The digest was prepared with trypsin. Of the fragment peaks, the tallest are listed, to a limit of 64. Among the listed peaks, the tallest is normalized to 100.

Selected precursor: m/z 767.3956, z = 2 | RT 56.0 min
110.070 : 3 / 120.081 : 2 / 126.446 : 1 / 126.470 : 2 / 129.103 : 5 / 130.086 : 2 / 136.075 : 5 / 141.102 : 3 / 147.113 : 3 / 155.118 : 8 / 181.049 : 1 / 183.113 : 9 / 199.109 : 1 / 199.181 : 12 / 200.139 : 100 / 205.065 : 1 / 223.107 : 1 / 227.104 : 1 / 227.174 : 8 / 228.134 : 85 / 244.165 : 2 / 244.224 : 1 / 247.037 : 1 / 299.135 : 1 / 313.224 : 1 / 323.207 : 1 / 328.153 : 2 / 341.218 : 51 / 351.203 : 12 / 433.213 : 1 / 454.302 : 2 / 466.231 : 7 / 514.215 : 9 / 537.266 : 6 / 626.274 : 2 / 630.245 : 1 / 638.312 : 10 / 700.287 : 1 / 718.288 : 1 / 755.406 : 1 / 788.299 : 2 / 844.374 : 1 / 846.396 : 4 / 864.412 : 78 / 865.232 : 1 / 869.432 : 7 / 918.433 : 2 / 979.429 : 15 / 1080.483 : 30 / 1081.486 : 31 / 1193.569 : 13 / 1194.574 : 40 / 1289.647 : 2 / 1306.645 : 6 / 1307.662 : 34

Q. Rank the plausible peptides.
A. NIIITDPETADGFK
Estimated confidence: 99%

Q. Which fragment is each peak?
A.
147.11: y1
351.20: y3
466.23: y4
537.27: y5
638.31: y6
864.41: y8
979.43: y9
1080.48: y10
1193.57: y11
1306.65: y12
228.13: b2
341.22: b3
454.30: b4
129.10: y1-H2O
130.09: y1-NH3
846.40: y8-H2O
323.21: b3-H2O
200.14: a2
313.22: a3
199.11: PE-CO internal
199.18: II-CO internal
227.10: PE internal
227.17: II internal
328.15: PET internal
514.22: PETAD internal
120.08: F immonium
1081.49: y10 iso1

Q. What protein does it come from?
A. EKC/KEOPS complex subunit BUD32 (SMACR_07583, A0A8S8ZHZ3), residues 26 to 39.